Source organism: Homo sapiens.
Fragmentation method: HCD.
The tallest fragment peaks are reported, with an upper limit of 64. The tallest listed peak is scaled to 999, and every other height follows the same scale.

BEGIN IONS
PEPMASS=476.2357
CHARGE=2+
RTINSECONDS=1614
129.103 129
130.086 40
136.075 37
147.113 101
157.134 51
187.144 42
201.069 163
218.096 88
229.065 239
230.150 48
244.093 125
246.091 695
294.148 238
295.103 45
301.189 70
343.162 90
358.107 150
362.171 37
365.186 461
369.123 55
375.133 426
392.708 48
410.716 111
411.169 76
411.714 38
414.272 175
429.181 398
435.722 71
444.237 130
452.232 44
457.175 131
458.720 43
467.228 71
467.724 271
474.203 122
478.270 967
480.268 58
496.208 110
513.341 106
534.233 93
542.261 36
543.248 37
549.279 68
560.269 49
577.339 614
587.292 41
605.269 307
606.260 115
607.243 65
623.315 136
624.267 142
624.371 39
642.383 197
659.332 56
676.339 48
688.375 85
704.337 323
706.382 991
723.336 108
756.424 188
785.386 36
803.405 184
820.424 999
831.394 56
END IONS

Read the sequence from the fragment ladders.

The 2+ precursor at m/z 476.2357 corresponds to a neutral mass of 950.457 Da.

Start at 19.018 (water plus a proton) and follow the y series from the C-terminus:
y1 147.113: +128.095 = K
y2 294.148: +147.035 = M(+15.99)
y3 365.186: +71.038 = A
y4 478.270: +113.084 = L/I
y5 577.339: +99.069 = V
y6 706.382: +129.043 = E
y7 820.424: +114.042 = N
Gap from the last y ion to MH+: 131.04 = M

For the b series, read from the N-terminus and start from a proton (1.007):
b2 246.091: +245.084 = a gap that fits M + N (order open)
b3 375.133: +129.042 = E
b4 474.203: +99.070 = V
b5 587.292: +113.089 = L/I
From the final b ion to the full peptide (MH+, water subtracted): 346.16 = a gap that this step does not resolve

With a calculated mass of 950.457 Da, MNEVLAM[Oxidation]K is the matched peptide. The steps do not tell L from I, so the letters chosen there are not shown by the ladders.

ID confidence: near certain
Fragment annotation: y7 (820.424); y6 (706.382); y4 (478.270); b2 (246.091); y5 (577.339); y3 (365.186); b3 (375.133); prec-NH3 2+ (467.724); b2-NH3 (229.065); y2 (294.148); y6-CH4SO (642.383); y7-CH4SO (756.424); y7-NH3 (803.405); y4-CH4SO (414.272); b3-NH3 (358.107); b4-NH3 (457.175); prec-CH4SO 2+ (444.237); y1-H2O (129.103); internal NE (244.093); b4 (474.203); y7 2+ (410.716); y5-CH4SO (513.341); y1 (147.113); internal NEV (343.162); a2 (218.096); y6-H2O (688.375); prec-H2O 2+ (467.228); y3-CH4SO (301.189); y2-CH4SO (230.150); b5 (587.292); y1-NH3 (130.086)